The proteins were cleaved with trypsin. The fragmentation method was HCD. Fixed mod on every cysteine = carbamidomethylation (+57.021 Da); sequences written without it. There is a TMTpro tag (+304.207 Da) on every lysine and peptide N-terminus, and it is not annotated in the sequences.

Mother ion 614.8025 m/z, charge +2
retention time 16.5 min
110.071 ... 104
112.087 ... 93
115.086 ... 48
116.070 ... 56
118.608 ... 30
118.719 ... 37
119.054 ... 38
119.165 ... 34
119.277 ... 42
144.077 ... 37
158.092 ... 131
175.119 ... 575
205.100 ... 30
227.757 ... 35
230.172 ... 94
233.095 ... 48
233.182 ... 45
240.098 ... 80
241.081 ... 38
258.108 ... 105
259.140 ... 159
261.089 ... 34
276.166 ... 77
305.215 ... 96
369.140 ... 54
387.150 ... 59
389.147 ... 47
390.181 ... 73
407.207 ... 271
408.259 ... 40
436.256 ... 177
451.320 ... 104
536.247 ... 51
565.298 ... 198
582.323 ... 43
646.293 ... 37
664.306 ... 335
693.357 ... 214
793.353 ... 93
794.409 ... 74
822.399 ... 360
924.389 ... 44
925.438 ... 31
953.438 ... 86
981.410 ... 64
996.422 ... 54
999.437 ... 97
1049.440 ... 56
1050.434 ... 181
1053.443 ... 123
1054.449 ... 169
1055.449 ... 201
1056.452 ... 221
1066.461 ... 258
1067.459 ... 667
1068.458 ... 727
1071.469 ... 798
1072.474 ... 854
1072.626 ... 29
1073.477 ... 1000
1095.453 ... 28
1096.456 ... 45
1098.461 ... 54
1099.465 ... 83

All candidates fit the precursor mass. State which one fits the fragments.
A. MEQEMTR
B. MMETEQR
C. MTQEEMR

A, which is MEQEMTR.

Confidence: 0.99
Peak annotations: 112.087 [immonium R-NH3], 158.092 [y1-NH3], 175.119 [y1], 259.140 [y2-NH3], 276.166 [y2], 305.215 [whole tag], 369.140 [internal-EQE-H2O], 387.150 [internal-EQE], 389.147 [internal-QEM], 390.181 [y3-NH3], 407.207 [y3], 408.259 [a1], 436.256 [b1], 536.247 [y4], 565.298 [b2], 646.293 [y5-H2O], 664.306 [y5], 693.357 [b3], 793.353 [y6], 822.399 [b4], 925.438 [a5], 953.438 [b5]